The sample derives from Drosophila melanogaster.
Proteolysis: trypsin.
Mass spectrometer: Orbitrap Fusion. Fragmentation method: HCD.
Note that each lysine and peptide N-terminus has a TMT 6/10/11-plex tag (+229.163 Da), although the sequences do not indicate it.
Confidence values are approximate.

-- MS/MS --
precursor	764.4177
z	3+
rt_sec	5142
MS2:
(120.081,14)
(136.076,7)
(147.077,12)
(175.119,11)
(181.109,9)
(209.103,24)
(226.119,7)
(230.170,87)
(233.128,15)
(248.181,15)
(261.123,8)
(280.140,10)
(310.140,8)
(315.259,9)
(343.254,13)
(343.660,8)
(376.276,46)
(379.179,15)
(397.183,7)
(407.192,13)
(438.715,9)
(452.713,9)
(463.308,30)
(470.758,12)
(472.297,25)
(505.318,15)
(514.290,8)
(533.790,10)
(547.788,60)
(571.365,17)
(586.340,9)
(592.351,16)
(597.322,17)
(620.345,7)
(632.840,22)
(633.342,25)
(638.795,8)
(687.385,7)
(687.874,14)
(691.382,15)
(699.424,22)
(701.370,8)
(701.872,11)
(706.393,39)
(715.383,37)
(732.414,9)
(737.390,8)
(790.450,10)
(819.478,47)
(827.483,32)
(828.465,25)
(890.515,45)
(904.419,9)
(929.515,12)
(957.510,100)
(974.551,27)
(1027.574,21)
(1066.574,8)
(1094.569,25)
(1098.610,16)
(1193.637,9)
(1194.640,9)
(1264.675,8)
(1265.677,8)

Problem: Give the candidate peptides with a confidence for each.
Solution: LENELEHVAHALNESK
Reliability: confident

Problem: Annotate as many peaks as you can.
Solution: int. AH-CO 181.109 | int. AH 209.103 | intact tag 230.170 | int. AHA 280.140 | a1 315.259 | b1 343.254 | y1 376.276 | y2 463.308 | b2 472.297 | y7++ 514.290 | b7++ 547.788 | b3 586.340 | y3 592.351 | b8++ 597.322 | b9++ 632.840 | b9++ iso1 633.342 | a4 687.385 | b10++ 701.370 | b10++ iso1 701.872 | y4 706.393 | b4 715.383 | y5 819.478 | b5 828.465 | y6 890.515 | a6 929.515 | b6 957.510 | y7 1027.574 | a7 1066.574 | b7 1094.569 | y8 1098.610 | b8 1193.637 | b8 iso1 1194.640 | b9 1264.675 | b9 iso1 1265.677

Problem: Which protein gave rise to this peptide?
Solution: LD35843p (Dmel\CG8187, Q7K1W5), residues 313 to 328.

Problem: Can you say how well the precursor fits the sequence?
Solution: m/z (calc) = 764.4180; error = -0.5 ppm.

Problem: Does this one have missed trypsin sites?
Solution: No.